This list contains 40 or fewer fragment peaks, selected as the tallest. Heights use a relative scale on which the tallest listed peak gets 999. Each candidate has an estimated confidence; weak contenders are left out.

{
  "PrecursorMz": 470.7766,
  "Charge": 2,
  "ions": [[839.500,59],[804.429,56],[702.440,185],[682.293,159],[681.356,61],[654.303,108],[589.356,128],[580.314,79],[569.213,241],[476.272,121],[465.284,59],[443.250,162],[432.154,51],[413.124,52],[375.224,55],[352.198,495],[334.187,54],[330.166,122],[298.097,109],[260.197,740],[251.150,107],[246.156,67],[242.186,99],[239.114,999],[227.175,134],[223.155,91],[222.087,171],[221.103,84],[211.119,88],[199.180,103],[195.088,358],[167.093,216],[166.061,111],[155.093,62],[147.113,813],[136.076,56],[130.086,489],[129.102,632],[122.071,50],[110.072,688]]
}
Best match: THLLTDIK 60%; else THIITDIK 40%
The sequence fits with Ile and with Leu.
Observed mass: 939.539 Da
Peaks accounted for (top candidate):
- 147.113: y1
- 260.197: y2
- 375.224: y3
- 476.272: y4
- 589.356: y5
- 702.440: y6
- 839.500: y7
- 239.114: b2
- 352.198: b3
- 465.284: b4
- 681.356: b6
- 129.102: y1-H2O
- 130.086: y1-NH3
- 242.186: y2-H2O
- 221.103: b2-H2O
- 334.187: b3-H2O
- 211.119: a2
- 199.180: internal LL-CO
- 223.155: internal HL-CO
- 227.175: internal LL
- 251.150: internal HL
- 330.166: internal LTD
- 443.250: internal LLTD
- 110.072: imm. H

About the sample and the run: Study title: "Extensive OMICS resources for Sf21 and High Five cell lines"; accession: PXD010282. Species in the dataset: Spodoptera frugiperda and Trichoplusia ni. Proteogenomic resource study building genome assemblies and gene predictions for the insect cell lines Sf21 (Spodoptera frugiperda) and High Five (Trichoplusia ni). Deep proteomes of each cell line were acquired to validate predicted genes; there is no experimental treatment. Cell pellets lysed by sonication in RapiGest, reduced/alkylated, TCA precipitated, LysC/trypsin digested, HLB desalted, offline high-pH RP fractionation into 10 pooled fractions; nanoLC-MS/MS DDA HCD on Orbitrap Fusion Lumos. Recorded for this sample: strain: Sf21; material: cells; extract: tryptic peptides, high pH reversed-phase prefractionated; method: MaxQuant Andromeda peak list, HCD FTMS. Proteolysis was carried out with trypsin. Note that fragments of known charge are reported as if singly charged.